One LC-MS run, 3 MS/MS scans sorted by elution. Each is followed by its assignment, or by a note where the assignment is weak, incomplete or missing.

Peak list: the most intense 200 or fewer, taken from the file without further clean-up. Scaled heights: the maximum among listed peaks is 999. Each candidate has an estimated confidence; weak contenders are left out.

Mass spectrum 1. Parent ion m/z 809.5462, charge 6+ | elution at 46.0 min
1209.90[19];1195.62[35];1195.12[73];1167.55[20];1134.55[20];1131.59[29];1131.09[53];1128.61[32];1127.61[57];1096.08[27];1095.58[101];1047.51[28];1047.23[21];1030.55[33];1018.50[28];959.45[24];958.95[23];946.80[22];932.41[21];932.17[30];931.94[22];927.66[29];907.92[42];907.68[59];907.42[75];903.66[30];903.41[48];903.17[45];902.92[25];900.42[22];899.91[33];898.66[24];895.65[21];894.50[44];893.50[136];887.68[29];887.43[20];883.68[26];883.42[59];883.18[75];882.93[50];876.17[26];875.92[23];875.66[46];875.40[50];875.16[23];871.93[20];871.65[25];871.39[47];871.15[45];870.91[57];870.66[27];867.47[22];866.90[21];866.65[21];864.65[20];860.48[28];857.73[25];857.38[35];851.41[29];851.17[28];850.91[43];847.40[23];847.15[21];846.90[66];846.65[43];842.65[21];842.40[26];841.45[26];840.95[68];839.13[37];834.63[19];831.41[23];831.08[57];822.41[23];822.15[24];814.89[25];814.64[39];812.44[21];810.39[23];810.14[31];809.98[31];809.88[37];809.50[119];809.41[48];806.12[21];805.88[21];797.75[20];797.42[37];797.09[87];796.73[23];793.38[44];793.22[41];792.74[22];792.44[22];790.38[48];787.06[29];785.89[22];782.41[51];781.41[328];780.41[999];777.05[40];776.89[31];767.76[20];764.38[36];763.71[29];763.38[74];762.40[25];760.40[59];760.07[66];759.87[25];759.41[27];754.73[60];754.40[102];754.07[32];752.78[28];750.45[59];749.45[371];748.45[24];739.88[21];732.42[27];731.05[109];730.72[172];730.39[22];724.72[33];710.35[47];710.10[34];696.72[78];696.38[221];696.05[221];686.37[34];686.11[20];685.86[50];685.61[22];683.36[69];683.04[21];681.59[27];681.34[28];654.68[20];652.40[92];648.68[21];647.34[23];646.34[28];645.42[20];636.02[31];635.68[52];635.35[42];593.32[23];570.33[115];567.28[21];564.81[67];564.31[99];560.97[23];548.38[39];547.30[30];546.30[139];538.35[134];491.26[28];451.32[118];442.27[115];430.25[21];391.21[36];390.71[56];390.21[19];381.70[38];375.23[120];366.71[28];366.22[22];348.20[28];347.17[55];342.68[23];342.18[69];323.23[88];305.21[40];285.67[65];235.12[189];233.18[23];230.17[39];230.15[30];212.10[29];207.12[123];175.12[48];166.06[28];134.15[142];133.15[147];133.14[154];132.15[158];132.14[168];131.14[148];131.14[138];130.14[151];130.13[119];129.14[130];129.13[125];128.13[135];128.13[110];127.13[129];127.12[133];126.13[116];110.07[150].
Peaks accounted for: 175.12 -> y1, 390.21 -> y3, 546.30 -> y5, 683.36 -> y6, 342.18 -> y6 2+, 780.41 -> y7, 390.71 -> y7 2+, 893.50 -> y8, 1030.55 -> y9, 1127.61 -> y10, 564.31 -> y10 2+, 685.86 -> y12 2+, 850.91 -> y15 2+, 958.95 -> y17 2+, 442.27 -> b1, 570.33 -> b2, 285.67 -> b2 2+, 491.26 -> b5 2+, 762.40 -> y7-H2O, 763.38 -> y7-NH3, 381.70 -> y7-H2O 2+, 805.88 -> b10-NH3 2+, 348.20 -> int. PHL, 391.21 -> int. PHGV, 110.07 -> immonium H, 305.21 -> intact tag, 126.13 -> tag reporter, 127.12 -> tag reporter, 127.13 -> tag reporter, 128.13 -> tag reporter, 128.13 -> tag reporter, 129.13 -> tag reporter, 129.14 -> tag reporter, 130.13 -> tag reporter, 130.14 -> tag reporter, 131.14 -> tag reporter, 131.14 -> tag reporter, 132.14 -> tag reporter, 132.15 -> tag reporter, 133.14 -> tag reporter, 133.15 -> tag reporter, 134.15 -> tag reporter, 342.68 -> y6 2+ 13C, 547.30 -> y5 13C, 564.81 -> y10 2+ 13C, 764.38 -> y7-NH3 13C, 781.41 -> y7 13C, 782.41 -> y7 13C2, 851.41 -> y15 2+ 13C, 894.50 -> y8 13C, 959.45 -> y17 2+ 13C, 1128.61 -> y10 13C
Leading candidate: [TMTpro]-HQPWQS[Phospho]PERPLSRLS[Phospho]PERSSDSESNENEPHLPHGVSQR via the M+1 peak
Confidence: less likely
Not ruled out: [TMTpro]-HQPWQS[Phospho]PERPLSRLSPERSS[Phospho]DSESNENEPHLPHGVSQR via the M+1 peak (less likely); [TMTpro]-HQPWQS[Phospho]PERPLS[Phospho]RLSPERSSDSESNENEPHLPHGVSQR via the M+1 peak (less likely); [TMTpro]-HQPWQS[Phospho]PERPLSRLSPERS[Phospho]SDSESNENEPHLPHGVSQR via the M+1 peak (less likely)
The doubt is over which residue is modified.

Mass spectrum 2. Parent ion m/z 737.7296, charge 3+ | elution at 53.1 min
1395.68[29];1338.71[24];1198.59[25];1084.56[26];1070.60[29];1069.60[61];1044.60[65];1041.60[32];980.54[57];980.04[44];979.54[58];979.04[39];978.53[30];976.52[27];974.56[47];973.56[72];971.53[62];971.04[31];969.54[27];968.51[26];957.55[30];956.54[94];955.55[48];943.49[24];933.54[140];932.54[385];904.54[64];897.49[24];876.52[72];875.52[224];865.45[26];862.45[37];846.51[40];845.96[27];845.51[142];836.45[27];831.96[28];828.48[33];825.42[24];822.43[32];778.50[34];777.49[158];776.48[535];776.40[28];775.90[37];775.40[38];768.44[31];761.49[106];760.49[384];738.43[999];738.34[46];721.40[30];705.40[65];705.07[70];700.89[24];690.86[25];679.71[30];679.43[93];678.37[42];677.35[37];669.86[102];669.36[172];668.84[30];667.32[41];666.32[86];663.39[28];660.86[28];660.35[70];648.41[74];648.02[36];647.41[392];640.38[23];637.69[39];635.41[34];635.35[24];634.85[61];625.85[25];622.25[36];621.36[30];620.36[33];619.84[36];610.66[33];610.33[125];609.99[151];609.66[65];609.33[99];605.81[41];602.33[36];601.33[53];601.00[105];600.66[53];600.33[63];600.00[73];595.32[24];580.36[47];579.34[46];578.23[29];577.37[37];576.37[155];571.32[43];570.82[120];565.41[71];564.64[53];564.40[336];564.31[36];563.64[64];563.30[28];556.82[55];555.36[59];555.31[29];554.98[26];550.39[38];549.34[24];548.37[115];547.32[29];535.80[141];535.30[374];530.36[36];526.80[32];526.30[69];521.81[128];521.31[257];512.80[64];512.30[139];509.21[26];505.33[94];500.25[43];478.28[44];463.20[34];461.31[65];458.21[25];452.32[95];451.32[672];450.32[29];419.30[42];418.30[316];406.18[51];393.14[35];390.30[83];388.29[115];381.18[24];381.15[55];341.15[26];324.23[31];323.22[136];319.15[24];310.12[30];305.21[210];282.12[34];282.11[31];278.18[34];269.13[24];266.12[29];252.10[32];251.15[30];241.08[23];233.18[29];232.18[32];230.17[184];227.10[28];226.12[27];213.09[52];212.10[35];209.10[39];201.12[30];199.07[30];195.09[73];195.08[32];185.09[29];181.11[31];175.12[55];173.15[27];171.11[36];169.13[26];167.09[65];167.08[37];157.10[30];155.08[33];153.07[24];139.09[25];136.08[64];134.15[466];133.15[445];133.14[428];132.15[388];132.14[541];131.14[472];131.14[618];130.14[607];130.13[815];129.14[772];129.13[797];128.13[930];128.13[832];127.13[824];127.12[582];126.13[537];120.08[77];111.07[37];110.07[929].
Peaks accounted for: 451.32 -> y1, 564.40 -> y2, 679.43 -> y3, 776.48 -> y4, 943.49 -> y5, 668.84 -> y9 2+, 418.30 -> b1, 505.33 -> b2, 576.37 -> b3, 647.41 -> b4, 760.49 -> b5, 875.52 -> b6, 932.54 -> b7, 1069.60 -> b8, 535.30 -> b8 2+, 570.82 -> b9 2+, 634.85 -> b10 2+, 845.51 -> y5-H3PO4, 973.56 -> y6-H3PO4, 1044.60 -> y7-H3PO4, 619.84 -> y9-H3PO4 2+, 526.30 -> b8-H2O 2+, 625.85 -> b10-H2O 2+, 669.36 -> b11-H3PO4 2+, 775.40 -> b13-H3PO4 2+, 390.30 -> a1, 548.37 -> a3, 904.54 -> a7, 1041.60 -> a8, 705.07 -> p-H3PO4 3+, 167.09 -> int. GH-CO, 181.11 -> int. HA-CO, 185.09 -> int. PD-CO, 195.09 -> int. GH, 209.10 -> int. HA, 213.09 -> int. PD, 266.12 -> int. GHA, 310.12 -> int. N[Deamidated]GH, 381.15 -> int. N[Deamidated]GHA, 110.07 -> immonium H, 305.21 -> intact tag, 126.13 -> tag reporter, 127.12 -> tag reporter, 127.13 -> tag reporter, 128.13 -> tag reporter, 128.13 -> tag reporter, 129.13 -> tag reporter, 129.14 -> tag reporter, 130.13 -> tag reporter, 130.14 -> tag reporter, 131.14 -> tag reporter, 131.14 -> tag reporter, 132.14 -> tag reporter, 132.15 -> tag reporter, 133.14 -> tag reporter, 133.15 -> tag reporter, 134.15 -> tag reporter, 111.07 -> immonium H 13C, 419.30 -> b1 13C, 452.32 -> y1 13C, 526.80 -> b8-H2O 2+ 13C, 535.80 -> b8 2+ 13C, 565.41 -> y2 13C, 571.32 -> b9 2+ 13C, 577.37 -> b3 13C, 635.35 -> b10 2+ 13C, 648.41 -> b4 13C, 669.86 -> b11-H3PO4 2+ 13C, 705.40 -> p-H3PO4 3+ 13C, 761.49 -> b5 13C, 775.90 -> b13-H3PO4 2+ 13C, 776.40 -> b13-H3PO4 2+ 13C2, 777.49 -> y4 13C, 778.50 -> y4 13C2, 846.51 -> y5-H3PO4 13C, 876.52 -> b6 13C, 933.54 -> b7 13C, 974.56 -> y6-H3PO4 13C, 1070.60 -> b8 13C
Leading candidate: [TMTpro]-ISAALN[Deamidated]GHAQS[Phospho]PDIK[TMTpro]
Confidence: highly likely
Formula: C81[13C]14H158N21[15N]4O32P | Share of listed intensity explained: 74% | Cleavages seen: 14 of 14 | Taxon: Homo sapiens | Residues the ladder does not order: none

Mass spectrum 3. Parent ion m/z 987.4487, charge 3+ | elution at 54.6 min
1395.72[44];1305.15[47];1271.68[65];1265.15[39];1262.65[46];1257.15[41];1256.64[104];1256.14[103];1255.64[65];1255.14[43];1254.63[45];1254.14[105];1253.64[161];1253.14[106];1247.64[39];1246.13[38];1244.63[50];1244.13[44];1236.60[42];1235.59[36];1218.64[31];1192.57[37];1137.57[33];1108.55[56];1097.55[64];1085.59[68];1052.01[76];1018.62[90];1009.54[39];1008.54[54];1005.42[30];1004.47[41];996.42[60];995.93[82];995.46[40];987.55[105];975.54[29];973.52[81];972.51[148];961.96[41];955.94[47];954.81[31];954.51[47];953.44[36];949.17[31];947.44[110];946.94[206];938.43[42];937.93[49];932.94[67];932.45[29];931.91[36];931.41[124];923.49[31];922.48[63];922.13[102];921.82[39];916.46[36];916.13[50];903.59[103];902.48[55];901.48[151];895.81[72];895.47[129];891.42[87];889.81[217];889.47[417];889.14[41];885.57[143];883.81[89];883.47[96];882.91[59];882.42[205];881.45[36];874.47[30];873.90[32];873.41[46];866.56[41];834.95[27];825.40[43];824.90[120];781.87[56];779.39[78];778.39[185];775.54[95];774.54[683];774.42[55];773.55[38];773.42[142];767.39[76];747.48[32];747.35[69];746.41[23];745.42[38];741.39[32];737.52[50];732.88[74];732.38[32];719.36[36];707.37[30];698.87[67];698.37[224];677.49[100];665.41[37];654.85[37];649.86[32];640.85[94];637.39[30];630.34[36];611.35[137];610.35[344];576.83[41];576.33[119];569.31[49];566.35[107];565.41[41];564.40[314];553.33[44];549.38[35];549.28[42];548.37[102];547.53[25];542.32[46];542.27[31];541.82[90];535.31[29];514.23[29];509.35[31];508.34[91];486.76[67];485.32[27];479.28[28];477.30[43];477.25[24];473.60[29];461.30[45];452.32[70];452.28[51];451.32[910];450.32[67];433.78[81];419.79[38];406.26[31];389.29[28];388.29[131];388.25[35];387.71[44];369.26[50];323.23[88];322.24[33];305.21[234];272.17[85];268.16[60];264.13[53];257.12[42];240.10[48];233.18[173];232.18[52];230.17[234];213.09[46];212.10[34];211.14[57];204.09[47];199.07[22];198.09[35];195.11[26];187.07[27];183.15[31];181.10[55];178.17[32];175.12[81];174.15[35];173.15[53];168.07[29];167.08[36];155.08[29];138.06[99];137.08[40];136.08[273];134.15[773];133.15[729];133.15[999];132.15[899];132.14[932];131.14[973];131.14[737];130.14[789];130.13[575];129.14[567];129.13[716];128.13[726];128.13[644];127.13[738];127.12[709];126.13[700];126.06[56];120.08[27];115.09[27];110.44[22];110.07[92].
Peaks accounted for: 451.32 -> y1, 564.40 -> y2, 677.49 -> y3, 774.54 -> y4, 903.59 -> y5, 1018.62 -> y6, 737.52 -> b1, 369.26 -> b1 2+, 866.56 -> b2, 433.78 -> b2 2+, 477.30 -> b3 2+, 541.82 -> b4 2+, 747.35 -> b7 2+, 885.57 -> y5-H2O, 576.33 -> b5-H3PO4 2+, 640.85 -> b6-H3PO4 2+, 1395.72 -> b7-H3PO4, 698.37 -> b7-H3PO4 2+, 781.87 -> b8-H3PO4 2+, 305.21 -> intact tag, 126.13 -> tag reporter, 127.12 -> tag reporter, 127.13 -> tag reporter, 128.13 -> tag reporter, 128.13 -> tag reporter, 129.13 -> tag reporter, 129.14 -> tag reporter, 130.13 -> tag reporter, 130.14 -> tag reporter, 131.14 -> tag reporter, 131.14 -> tag reporter, 132.14 -> tag reporter, 132.15 -> tag reporter, 133.15 -> tag reporter, 133.15 -> tag reporter, 134.15 -> tag reporter, 452.32 -> y1 13C, 542.32 -> b4 2+ 13C, 565.41 -> y2 13C, 576.83 -> b5-H3PO4 2+ 13C, 698.87 -> b7-H3PO4 2+ 13C, 775.54 -> y4 13C
Leading candidate: [TMTpro]-K[TMTpro]ESES[Phospho]EDS[Phospho]S[Phospho]DDEPLIK[TMTpro]
Confidence: almost certain
Formula: C97[13C]21H196N21[15N]6O53P3 | Share of listed intensity explained: 61% | Cleavages seen: 11 of 15 | Taxon: Homo sapiens | Residues the ladder does not order: S5-D7, S8-D10

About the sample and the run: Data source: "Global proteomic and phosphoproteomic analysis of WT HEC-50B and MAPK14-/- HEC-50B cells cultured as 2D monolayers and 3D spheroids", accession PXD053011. Sample from Homo sapiens. Sample conditions: strain: HEC-50B; material: cells; time: 12 days culture; extract: phosphopeptides (Fe-NTA enrichment); mixed conditions: wild type and MAPK14 knockout, 2D monolayer and 3D spheroid; fraction: 3. Enzymatic digestion was performed using trypsin. The measurements used Orbitrap Exploris 480 as the mass spectrometer and HCD for fragmentation.